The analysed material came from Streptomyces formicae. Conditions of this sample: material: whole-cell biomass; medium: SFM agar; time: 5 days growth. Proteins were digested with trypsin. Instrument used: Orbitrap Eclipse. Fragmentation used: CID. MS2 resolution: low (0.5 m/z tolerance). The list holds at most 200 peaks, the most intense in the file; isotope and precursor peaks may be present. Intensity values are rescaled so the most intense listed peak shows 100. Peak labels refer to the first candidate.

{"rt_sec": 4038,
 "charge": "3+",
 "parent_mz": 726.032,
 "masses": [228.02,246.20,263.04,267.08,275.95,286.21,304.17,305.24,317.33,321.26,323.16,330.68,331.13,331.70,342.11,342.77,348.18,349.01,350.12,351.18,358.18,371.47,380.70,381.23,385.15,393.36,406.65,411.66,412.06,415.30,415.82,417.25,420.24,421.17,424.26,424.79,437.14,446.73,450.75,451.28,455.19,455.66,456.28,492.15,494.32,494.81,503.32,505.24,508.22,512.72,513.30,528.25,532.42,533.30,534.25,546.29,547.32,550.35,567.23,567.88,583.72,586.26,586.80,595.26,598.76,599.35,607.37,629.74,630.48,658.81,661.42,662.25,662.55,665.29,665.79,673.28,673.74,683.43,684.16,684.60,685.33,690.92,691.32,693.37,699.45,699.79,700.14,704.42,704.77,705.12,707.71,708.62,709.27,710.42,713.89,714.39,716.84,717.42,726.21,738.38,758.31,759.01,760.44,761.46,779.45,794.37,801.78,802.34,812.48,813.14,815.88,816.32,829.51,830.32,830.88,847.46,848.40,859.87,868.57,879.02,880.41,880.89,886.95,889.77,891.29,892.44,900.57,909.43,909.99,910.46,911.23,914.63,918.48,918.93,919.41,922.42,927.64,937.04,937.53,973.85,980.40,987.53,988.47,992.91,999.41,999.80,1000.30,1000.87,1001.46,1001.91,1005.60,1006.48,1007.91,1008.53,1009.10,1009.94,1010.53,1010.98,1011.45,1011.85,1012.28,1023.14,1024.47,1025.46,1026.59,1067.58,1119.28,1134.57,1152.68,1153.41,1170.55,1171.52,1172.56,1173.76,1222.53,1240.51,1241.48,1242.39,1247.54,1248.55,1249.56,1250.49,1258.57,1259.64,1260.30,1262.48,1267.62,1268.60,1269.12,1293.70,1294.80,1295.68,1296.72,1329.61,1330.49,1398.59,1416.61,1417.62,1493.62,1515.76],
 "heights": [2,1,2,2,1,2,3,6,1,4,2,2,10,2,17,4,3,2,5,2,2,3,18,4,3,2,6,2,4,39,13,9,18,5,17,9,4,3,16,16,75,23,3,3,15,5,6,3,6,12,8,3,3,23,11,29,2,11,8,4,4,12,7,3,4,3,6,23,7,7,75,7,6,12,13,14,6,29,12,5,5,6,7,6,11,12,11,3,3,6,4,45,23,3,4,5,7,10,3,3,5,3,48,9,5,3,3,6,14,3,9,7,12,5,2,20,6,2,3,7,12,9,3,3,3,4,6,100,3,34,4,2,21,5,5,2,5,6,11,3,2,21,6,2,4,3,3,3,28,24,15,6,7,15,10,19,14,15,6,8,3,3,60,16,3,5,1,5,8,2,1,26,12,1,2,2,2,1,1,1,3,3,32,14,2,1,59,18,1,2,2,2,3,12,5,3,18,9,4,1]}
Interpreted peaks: 304.17 [y2+], 417.25 [y3+], 546.29 [y4+], 683.43 [y5+], 812.48 [y6+], 909.43 [y7+], 455.19 [y7++], 1024.47 [y8+], 512.72 [y8++], 1171.52 [y9+], 586.26 [y9++], 1258.57 [y10+], 629.74 [y10++], 1329.61 [y11+], 665.79 [y11++], 1416.61 [y12+], 708.62 [y12++], 758.31 [y13++], 420.24 [b1+], 533.30 [b2+], 661.42 [b3+], 760.44 [b4+], 847.46 [b5+], 918.48 [b6+], 1005.60 [b7+], 1152.68 [b8+], 1267.62 [b9+], 815.88 [b12++], 880.41 [b13++], 1001.46 [b15++], 528.25 [y4-H2O+], 794.37 [y6-H2O+], 892.44 [y7-NH3+], 829.51 [b5-H2O+], 987.53 [b7-H2O+], 342.11 [y5++ or y8+++], 421.17 [b1+ isotope], 547.32 [y4+ isotope], 662.25 [b3+ isotope], 761.46 [b4+ isotope], 830.32 [b5-H2O+ isotope], 848.40 [b5+ isotope], 1025.46 [y8+ isotope], 1172.56 [y9+ isotope], 1259.64 [y10+ isotope], 1268.60 [b9+ isotope], 1330.49 [y11+ isotope], 1417.62 [y12+ isotope]
Proposed sequence: (+304.21)-DLQVSASFDPEHEIER [very strong, 99%]
Mods: a TMTpro tag on the N-terminus
Molecular formula: C88[13C]7H147N23[15N]2O33
Theoretical neutral mass: 2175.0769 Da
Bond coverage: 15 of 15
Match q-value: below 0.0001
Protein: NH(3)-dependent NAD(+) synthetase (nadE, A0A291QJS4)
Location: 16-31
Organism: Streptomyces formicae
Observed mass: 2175.074 Da